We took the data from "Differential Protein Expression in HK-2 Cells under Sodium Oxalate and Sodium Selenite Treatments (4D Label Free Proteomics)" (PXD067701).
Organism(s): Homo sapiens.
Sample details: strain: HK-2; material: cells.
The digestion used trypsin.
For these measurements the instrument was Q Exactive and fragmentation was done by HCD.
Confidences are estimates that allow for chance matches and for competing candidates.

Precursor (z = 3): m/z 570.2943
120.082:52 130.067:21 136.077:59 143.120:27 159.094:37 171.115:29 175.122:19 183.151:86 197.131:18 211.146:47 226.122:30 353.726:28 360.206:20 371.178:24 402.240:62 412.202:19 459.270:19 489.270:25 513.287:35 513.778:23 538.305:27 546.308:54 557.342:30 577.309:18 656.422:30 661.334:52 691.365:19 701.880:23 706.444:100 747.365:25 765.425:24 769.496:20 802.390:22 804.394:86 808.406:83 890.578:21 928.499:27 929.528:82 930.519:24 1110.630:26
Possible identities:
1) YVQPQWVFDSVNAR (0.90)
Chemical formula: C79H113N21O22 | Calculated mass: 1707.8369 Da | Explained intensity: 30% | Cleavages seen: 7 of 13 | Neutral mass: 1707.861 Da | Peptide ends: one end was not made by the enzyme | Order not shown by the fragments: Y1-W6, N12-A13
Assignments: 120.082 Imm-F; 136.077 Imm-Y; 159.094 Imm-W; 175.122 y1; 360.206 y3; 412.202 int(PQW); 459.270 y4; 546.308 y5; 661.334 y6; 802.390 b6; 808.406 y7